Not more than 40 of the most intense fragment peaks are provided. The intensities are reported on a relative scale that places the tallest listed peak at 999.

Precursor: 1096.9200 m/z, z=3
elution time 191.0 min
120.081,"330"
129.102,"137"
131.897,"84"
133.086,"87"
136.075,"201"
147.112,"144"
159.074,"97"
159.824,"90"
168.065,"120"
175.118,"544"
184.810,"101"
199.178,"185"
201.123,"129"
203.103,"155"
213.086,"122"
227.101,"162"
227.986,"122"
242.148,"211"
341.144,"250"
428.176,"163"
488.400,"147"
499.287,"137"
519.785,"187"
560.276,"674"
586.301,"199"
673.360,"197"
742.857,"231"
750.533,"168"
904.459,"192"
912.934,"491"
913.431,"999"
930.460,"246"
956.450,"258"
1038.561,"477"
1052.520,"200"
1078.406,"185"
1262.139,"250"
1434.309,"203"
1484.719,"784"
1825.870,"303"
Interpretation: ETLEIEPILIIISPGADPSQELQELANAER
Assignment confidence: 90%
Mods: none; Calculated monoisotopic mass: 3287.7137 Da; Error: +7.4 ppm; Intensity explained: 63%; Cleavages seen: 9 of 29; Species: Homo sapiens; Observed mass: 3287.738 Da; Order not fixed by the main ion series: E1-I5, E6-L9, P14-D17, P18-L22, Q23-E24, A26-E29
Interpreted peaks: 175.118 [y1+], 560.276 [y5+], 673.360 [y6+], 930.460 [y8+], 1484.719 [y13+], 742.857 [y13++], 912.934 [y17++], 956.450 [y18++], 586.301 [b5+], 1038.561 [b9+], 913.431 [y8-NH3+], 213.086 [b2-H2O+], 203.103 [a2+], 201.123 [internal IS], 227.101 [internal EP], 242.148 [internal LQ], 341.144 [internal PGAD], 428.176 [internal DPSQ]

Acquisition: Origin (species): Homo sapiens. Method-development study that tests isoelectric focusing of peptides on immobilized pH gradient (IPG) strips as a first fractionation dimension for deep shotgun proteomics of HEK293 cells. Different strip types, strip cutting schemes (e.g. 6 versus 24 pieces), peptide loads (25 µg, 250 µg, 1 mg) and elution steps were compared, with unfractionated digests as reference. Sample conditions: run type: fraction series; strain: HEK293; material: cells; dose: 1 mg peptide; fraction: 02. The peptides come from proteins digested with trypsin. Peptide fragmentation: HCD.